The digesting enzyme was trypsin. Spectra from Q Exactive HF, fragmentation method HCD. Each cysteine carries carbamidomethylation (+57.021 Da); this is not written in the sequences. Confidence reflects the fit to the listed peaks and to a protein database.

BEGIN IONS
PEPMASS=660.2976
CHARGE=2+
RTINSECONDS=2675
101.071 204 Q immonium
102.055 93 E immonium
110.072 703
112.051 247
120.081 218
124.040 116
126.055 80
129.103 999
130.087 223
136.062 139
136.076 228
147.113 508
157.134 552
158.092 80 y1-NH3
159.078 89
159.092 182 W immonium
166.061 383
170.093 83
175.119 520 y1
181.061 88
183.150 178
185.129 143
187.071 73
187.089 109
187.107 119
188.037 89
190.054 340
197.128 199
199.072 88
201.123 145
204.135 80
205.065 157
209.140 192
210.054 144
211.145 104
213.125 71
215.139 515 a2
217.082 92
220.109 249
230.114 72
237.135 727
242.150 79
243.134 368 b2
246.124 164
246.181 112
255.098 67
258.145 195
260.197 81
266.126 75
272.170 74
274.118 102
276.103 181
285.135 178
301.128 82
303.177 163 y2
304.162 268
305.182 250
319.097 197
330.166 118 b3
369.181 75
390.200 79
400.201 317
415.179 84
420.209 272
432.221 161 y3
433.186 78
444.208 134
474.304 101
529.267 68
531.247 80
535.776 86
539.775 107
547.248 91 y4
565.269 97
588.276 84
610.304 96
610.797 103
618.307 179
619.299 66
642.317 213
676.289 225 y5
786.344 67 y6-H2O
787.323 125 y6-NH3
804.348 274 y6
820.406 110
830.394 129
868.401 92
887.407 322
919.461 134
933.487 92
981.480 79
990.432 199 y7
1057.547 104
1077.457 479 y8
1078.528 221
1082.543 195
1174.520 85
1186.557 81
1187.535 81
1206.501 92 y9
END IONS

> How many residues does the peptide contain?
Residues: 10.

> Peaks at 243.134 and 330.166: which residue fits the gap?
The difference is 87.032, which corresponds to serine (S), residue mass 87.032.

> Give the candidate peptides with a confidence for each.
LESWQEDEQR
Probability correct: 99%